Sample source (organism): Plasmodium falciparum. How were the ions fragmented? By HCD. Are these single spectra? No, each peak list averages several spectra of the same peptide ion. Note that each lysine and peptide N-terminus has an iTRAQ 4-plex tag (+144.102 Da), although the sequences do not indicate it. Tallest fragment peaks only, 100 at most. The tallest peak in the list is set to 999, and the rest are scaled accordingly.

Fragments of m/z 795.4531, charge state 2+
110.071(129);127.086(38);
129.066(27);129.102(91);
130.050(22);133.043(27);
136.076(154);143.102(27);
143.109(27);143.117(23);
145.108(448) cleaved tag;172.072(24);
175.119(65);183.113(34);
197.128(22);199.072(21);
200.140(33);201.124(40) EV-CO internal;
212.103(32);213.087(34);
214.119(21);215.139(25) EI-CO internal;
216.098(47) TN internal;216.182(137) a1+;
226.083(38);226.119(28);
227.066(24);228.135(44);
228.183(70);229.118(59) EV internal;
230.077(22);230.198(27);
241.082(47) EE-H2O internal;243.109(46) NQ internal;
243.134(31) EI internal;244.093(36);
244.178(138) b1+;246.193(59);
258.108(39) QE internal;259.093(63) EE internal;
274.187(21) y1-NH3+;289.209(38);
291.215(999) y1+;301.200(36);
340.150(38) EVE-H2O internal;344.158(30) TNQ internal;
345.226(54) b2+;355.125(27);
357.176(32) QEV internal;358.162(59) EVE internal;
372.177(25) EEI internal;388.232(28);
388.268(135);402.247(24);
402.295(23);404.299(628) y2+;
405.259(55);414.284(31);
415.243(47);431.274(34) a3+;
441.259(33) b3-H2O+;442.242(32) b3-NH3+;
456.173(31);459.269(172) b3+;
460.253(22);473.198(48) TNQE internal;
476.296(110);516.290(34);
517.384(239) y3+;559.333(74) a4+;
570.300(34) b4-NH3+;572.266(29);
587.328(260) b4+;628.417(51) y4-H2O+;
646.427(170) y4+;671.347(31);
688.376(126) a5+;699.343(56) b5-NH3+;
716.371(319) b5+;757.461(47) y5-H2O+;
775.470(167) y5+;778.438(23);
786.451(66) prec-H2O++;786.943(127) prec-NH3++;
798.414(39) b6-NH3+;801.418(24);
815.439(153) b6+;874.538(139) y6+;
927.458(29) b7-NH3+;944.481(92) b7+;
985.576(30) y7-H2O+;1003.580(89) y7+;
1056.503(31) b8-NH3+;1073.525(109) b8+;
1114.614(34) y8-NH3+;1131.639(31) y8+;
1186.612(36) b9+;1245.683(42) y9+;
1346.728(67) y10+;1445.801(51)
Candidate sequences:
#1 VTNQEVEEIIK (99%)
Elemental formula: C64[13C]6H120N16[15N]2O23 | Calculated monoisotopic mass: 1588.8916 Da | Bond coverage: 10 of 10 | Stretches of unproven order: none